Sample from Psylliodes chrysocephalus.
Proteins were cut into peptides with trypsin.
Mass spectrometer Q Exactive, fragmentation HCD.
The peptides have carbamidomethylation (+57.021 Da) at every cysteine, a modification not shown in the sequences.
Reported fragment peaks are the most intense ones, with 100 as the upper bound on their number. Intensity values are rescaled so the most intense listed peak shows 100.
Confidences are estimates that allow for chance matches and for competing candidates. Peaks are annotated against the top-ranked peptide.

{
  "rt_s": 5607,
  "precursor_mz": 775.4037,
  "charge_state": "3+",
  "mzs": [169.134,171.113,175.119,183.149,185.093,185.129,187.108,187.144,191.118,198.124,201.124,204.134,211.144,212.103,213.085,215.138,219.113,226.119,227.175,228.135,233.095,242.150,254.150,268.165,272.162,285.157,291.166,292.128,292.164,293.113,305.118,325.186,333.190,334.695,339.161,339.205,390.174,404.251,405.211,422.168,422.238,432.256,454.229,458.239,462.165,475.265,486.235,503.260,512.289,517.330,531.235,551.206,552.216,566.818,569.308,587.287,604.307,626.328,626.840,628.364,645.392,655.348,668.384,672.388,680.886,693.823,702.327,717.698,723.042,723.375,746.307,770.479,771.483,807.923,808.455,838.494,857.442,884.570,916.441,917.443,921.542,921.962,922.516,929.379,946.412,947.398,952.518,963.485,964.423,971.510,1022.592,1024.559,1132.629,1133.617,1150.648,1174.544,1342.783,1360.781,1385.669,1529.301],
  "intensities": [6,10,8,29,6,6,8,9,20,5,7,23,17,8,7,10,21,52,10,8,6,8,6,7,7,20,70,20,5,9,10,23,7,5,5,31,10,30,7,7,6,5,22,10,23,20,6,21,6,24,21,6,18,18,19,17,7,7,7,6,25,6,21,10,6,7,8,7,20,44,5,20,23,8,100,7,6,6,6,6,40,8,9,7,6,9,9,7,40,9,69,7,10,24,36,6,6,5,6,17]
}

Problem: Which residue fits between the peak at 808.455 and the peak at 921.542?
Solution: They sit 113.087 apart, and that matches leucine or isoleucine (L/I) (residue mass 113.084).

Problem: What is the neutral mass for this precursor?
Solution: 2323.189 Da, from (m/z − 1.00728) × 3.

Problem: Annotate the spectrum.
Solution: 204.134 -> y2, 291.166 -> y3, 404.251 -> y4, 517.330 -> y5, 645.392 -> y6, 808.455 -> y7, 921.542 -> y8, 1022.592 -> y9, 1150.648 -> y10, 1360.781 -> y12, 680.886 -> y12++, 219.113 -> b2, 390.174 -> b4, 503.260 -> b5, 604.307 -> b6, 964.423 -> b9, 1174.544 -> b11, 187.108 -> y2-NH3, 628.364 -> y6-NH3, 1132.629 -> y10-H2O, 1133.617 -> y10-NH3, 566.818 -> y10-H2O++, 1342.783 -> y12-H2O, 672.388 -> y12-NH3++, 486.235 -> b5-NH3, 587.287 -> b6-NH3, 946.412 -> b9-H2O, 947.398 -> b9-NH3, 191.118 -> a2, 475.265 -> a5, 171.113 -> internal GL, 183.149 -> internal PL-CO, 185.093 -> internal DP-CO, 187.144 -> internal LT-CO, 201.124 -> internal LS, 211.144 -> internal PL, 213.085 -> internal DP, 215.138 -> internal LT, 227.175 -> internal LL, 233.095 -> internal TM, 242.150 -> internal LQ, 254.150 -> internal GLT-H2O, 272.162 -> internal GLT, 285.157 -> internal NGL, 292.128 -> internal YQ, 405.211 -> internal LYQ, 454.229 -> internal DPLQ, 462.165 -> internal TMND

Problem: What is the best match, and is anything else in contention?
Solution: FANGLTMNDPLQTLYQLLSGK [99%]

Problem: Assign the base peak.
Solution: m/z 808.455 represents y7, namely the last 7 residues (YQLLSGK), charge 1+.

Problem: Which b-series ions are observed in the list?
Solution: b2, b4, b5, b6, b9 and b11.